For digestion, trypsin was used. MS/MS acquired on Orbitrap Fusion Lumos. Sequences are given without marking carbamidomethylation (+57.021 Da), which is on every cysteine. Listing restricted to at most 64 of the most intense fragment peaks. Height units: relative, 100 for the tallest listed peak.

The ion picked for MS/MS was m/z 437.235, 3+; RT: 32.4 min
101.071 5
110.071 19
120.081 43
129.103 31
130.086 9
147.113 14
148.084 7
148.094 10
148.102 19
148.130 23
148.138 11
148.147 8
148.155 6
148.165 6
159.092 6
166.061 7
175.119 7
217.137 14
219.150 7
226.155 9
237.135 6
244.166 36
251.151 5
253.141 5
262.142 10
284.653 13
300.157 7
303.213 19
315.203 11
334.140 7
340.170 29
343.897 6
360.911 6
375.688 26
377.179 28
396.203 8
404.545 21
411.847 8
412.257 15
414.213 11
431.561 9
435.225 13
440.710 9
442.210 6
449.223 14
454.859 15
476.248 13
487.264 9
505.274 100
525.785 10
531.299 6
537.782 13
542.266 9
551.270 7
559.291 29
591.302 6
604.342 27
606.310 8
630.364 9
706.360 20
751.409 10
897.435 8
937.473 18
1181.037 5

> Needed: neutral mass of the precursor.
That works out to 1308.683 Da: (m/z − 1.00728) × 3.

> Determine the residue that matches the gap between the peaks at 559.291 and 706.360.
Difference 147.069, in line with phenylalanine (F) (residue mass 147.068).

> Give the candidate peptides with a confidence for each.
KMIGEFVSDRK [very strong]

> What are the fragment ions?
147.11 -> y1+ +K, 303.21 -> y2+ +R, 505.27 -> y4+ +SD, 253.14 -> y4++, 604.34 -> y5+ +V, 751.41 -> y6+ +F, 937.47 -> y8+ +GE, 525.79 -> y9++ +I, 591.30 -> y10++ +M, 559.29 -> b5+, 706.36 -> b6+ +F, 129.10 -> y1-H2O+, 130.09 -> y1-NH3+, 487.26 -> y4-H2O+, 542.27 -> b5-NH3+, 531.30 -> a5+, 431.56 -> p-NH3+++, 300.16 -> int(IGE), 334.14 -> int(GEF), 120.08 -> Imm-F

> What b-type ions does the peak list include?
b5 and b6.

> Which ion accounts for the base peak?
mz=505.274; ion=y4+; description=the last 4 residues (SDRK), charge 1+

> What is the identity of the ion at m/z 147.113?
The signal at m/z 147.113 is annotated y1+: the last residue (K), charge 1+.